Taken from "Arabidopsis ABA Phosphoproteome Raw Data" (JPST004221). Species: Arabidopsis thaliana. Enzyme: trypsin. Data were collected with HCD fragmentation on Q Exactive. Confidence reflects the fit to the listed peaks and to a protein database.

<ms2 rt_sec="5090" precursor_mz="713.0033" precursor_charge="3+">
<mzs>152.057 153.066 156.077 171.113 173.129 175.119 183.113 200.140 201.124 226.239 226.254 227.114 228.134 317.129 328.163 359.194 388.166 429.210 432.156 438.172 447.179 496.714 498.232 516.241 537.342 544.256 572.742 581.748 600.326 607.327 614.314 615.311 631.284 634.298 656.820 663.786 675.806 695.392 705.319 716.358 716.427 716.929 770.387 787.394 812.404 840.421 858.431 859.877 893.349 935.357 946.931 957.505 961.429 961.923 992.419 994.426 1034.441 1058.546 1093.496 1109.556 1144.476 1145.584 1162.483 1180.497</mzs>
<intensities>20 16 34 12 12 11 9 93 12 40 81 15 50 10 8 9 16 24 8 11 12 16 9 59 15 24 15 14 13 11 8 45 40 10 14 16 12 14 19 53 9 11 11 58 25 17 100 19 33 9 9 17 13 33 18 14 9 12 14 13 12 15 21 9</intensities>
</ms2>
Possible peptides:
#1 NIC(+57.02)GVDSM(+15.99)VSTVAATVSTTAH - 99%
Modified residues: carbamidomethylation on C3 and oxidation on M8; Formula: C86H145N25O34S2; Calculated monoisotopic mass: 2135.9827 Da; Error: +2.5 ppm; Observed mass: 2135.988 Da; Residues whose order the peaks leave open: N1-I2, G4-V5, D6-M8
Peak identities:
- y9+, 858.431
- a2+, 200.140
- y5+, 516.241
- y8+, 787.394
- y7+, 716.358
- b2+, 228.134
- y6+, 615.311
- y1+, 156.077
- b8+, 893.349
- y4+, 429.210
- b5+, 544.256
- b11-H2O+, 1162.483
- b9+, 992.419
- y9-H2O+, 840.421
- y10+, 957.505
- b3+, 388.166
- y12+, 1145.584
- y2+, 227.114
- int(TV-CO), 173.129
- int(VA), 171.113
- y11+, 1058.546
- int(TV), 201.124
- int(C(+57.02)GV), 317.129
- y5-H2O+, 498.232
- b11+, 1180.497
- int(STVA), 359.194
- int(TV-H2O), 183.113
- int(C(+57.02)GVD), 432.156
- y3+, 328.163